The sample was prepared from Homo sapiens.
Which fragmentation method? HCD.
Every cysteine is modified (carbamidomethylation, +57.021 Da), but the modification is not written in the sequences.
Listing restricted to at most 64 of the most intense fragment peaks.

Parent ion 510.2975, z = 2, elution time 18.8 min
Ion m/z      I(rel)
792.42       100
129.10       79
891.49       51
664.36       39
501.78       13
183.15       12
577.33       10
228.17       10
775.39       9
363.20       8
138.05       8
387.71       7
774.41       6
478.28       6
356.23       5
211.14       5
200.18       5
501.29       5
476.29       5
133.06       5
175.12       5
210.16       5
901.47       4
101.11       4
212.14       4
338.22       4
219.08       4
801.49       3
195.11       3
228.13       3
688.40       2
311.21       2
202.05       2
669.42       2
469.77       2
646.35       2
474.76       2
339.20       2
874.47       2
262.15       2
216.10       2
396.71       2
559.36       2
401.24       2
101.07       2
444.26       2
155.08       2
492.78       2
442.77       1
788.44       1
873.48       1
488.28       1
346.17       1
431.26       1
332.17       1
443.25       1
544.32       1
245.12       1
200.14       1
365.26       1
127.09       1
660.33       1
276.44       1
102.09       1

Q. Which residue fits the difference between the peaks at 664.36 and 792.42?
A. The interval measures 128.06 and matches glutamine (Q), residue mass 128.06.

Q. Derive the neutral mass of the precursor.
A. Neutral mass: 1018.580 Da; formula: (m/z − 1.00728) × 2.

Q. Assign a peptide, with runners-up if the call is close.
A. KVQSTITSR
Conf.: firm

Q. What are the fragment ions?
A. imm Q (101.07), a1 (101.11), y1 (175.12), int. VQ-CO (200.14), a2 (200.18), b2-H2O (210.16), b2-NH3 (211.14), int. QS (216.10), int. VQ (228.13), b2 (228.17), y2-NH3 (245.12), y2 (262.15), b3-H2O (338.22), y3-NH3 (346.17), b3 (356.23), y3 (363.20), y7-H2O^2 (387.71), y7^2 (396.71), y4 (476.29), precursor-H2O^2 (501.29), precursor-NH3^2 (501.78), y5 (577.33), y6-H2O (646.35), y6 (664.36), y7-H2O (774.41), y7-NH3 (775.39), y7 (792.42), y8-H2O (873.48), y8-NH3 (874.47), y8 (891.49)

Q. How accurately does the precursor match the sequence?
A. The calculated m/z comes out at 510.2958, for an error of +3.3 ppm.

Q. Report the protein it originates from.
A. Inter-alpha-trypsin inhibitor heavy chain H2 (ITIH2, P19823), residues 76 to 84.

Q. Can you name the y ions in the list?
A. y1, y2, y3, y4, y5, y6, y7 and y8.

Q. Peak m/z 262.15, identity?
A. m/z 262.15 = y2; the last 2 residues (SR), charge 1+.